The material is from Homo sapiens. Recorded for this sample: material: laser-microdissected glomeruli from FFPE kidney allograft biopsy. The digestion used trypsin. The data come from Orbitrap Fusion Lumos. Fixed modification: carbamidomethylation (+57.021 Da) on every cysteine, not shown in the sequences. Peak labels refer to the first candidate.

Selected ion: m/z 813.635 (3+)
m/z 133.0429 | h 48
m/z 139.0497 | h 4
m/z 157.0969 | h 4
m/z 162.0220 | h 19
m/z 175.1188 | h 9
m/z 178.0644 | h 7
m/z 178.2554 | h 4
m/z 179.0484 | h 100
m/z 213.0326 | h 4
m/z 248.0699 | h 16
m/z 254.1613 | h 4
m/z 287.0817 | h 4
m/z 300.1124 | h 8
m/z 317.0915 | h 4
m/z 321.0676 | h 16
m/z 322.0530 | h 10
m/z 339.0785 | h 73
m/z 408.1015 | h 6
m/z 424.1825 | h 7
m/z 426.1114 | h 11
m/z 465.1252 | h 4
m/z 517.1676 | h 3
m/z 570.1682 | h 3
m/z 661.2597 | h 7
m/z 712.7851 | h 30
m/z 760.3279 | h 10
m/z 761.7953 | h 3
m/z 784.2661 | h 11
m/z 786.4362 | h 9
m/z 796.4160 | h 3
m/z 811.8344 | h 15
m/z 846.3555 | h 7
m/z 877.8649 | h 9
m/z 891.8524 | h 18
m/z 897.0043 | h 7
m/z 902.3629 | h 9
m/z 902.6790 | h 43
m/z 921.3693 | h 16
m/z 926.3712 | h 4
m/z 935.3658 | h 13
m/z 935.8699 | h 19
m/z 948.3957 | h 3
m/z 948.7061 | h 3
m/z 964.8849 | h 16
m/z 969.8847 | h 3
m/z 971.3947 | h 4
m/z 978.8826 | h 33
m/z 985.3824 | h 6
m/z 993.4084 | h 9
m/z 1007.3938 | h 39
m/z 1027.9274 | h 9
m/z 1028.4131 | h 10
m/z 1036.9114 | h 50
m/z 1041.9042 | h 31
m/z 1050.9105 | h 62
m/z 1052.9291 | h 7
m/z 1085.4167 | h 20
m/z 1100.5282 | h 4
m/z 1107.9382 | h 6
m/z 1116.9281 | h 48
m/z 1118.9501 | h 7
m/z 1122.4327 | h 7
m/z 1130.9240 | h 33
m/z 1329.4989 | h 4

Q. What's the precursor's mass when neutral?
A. (m/z − 1.00728) × 3 = 2437.883 Da.

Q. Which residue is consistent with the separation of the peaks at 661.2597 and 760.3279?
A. Here the gap is 99.0682, a match for valine (V) with its residue mass of 99.0684.

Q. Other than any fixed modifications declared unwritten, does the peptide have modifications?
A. None to report.

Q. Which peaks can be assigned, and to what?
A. 133.0429 immonium C(cam), 179.0484 y1, 248.0699 int. SC, 254.1613 b2, 321.0676 y2-H2O, 339.0785 y2, 408.1015 y3-H2O, 424.1825 b7^2, 426.1114 y3, 465.1252 y4-H2O, 570.1682 y5, 661.2597 b5, 712.7851 b11^2, 760.3279 b6, 811.8344 b13^2, 891.8524 b14^2, 935.3658 b15^2, 935.8699 b15^2+i, 948.3957 b8, 969.8847 b16-H2O^2, 978.8826 b16^2, 1007.3938 b17^2, 1041.9042 b18-H2O^2, 1050.9105 b18^2, 1130.9240 b19^2

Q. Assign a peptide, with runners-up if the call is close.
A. RPSCCVSTCCRPTCSSGSCC
Probability: 99%

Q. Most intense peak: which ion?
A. m/z 179.0484, ion y1, the last residue (C), charge 1+.

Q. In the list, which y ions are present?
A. y1, y2, y3 and y5.

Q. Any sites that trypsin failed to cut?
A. No site was missed.

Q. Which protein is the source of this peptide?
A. Keratin-associated protein 4-2 (KRTAP4-2, Q9BYR5), residues 117 to 136.